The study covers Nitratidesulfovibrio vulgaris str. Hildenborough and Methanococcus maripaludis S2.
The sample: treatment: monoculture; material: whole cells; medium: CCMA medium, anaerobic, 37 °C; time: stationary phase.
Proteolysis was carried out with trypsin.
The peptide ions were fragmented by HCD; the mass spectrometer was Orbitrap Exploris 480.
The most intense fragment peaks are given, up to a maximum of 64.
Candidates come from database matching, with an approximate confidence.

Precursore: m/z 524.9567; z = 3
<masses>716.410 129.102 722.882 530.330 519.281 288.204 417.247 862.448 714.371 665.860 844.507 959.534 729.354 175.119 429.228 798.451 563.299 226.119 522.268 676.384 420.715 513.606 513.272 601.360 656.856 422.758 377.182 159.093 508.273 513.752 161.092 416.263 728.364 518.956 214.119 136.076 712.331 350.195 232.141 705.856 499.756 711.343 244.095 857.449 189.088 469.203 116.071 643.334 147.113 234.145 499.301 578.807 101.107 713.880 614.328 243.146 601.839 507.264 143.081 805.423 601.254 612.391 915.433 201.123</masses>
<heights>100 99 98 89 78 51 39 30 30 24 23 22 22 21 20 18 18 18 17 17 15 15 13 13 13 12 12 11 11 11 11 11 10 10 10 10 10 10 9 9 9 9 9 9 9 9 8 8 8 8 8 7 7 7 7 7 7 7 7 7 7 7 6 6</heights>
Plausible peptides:
  KNENKDKWIELR 0.99
Modifications: none; Molecular formula: C69H113N21O21; Calculated mass: 1571.8420 Da; From protein: Conserved hypothetical archaeal protein (MMP1070, Q6LYC1); Location: 101-112; Precursor neutral mass: 1571.848 Da; Stretches of unproven order: E3-K5
Marked peaks: y1 +R at 175.119, y2 +L at 288.204, y3 +E at 417.247, y4 +I at 530.330, y5 +W at 716.410, y6 +K at 844.507, y6++ at 422.758, y7 +D at 959.534, y10++ +ENK at 665.860, y11++ +N at 722.882, b2 +KN at 243.146, b5 +ENK at 614.328, b6 +D at 729.354, b7 +K at 857.449, b7++ at 429.228, b8++ +W at 522.268, b9++ +I at 578.807, b10++ +E at 643.334, y5-NH3++ at 350.195, y10-H2O++ at 656.856, y11-H2O++ at 713.880, y11-NH3++ at 714.371, b2-NH3 at 226.119, b4-NH3 at 469.203, b6-H2O at 711.343, b6-NH3 at 712.331, b7-NH3++ at 420.715, b8-NH3++ at 513.752, a1 at 101.107, parent-H2O+++ at 518.956, parent-NH3+++ at 519.281, int NE at 244.095, imm W at 159.093